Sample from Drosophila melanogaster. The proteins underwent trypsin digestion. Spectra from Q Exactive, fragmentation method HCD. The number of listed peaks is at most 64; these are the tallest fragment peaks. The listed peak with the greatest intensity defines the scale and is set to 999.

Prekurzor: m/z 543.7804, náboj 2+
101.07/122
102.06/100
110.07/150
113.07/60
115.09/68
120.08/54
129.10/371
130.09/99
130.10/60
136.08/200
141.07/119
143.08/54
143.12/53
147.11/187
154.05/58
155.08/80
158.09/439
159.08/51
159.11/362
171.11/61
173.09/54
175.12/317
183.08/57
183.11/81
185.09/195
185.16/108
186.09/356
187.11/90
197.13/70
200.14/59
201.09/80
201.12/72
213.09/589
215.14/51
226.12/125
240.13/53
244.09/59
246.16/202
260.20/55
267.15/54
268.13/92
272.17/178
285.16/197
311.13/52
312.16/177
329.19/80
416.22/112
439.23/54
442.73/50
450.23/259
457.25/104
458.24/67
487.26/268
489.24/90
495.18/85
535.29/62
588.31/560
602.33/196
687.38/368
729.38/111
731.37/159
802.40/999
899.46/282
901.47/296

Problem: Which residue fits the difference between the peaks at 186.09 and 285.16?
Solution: It works out to 99.07, which fits valine (V) (residue mass 99.07).

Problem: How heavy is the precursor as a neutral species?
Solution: The neutral mass is 1085.546 Da, from (m/z − 1.00728) × 2.

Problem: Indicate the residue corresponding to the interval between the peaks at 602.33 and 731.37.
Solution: That is a gap of 129.04, so it matches glutamate (E) (residue mass 129.04).

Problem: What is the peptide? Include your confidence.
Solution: NAVAEINEAR
Confidence: near certain, 99%

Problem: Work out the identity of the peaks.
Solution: immonium E at 102.06; a2 at 158.09; y1 at 175.12; b2 at 186.09; y2 at 246.16; b3-H2O at 267.15; b3-NH3 at 268.13; b3 at 285.16; y4 at 489.24; y5 at 602.33; y6 at 731.37; y7 at 802.40; y8 at 901.47

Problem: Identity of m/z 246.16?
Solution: The peak at m/z 246.16 belongs to y2, i.e. the last 2 residues (AR), charge 1+.

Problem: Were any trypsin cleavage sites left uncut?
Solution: None present.

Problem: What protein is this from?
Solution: RH42690p (Dmel\CG3198, Q9W3X8), residues 314 to 323.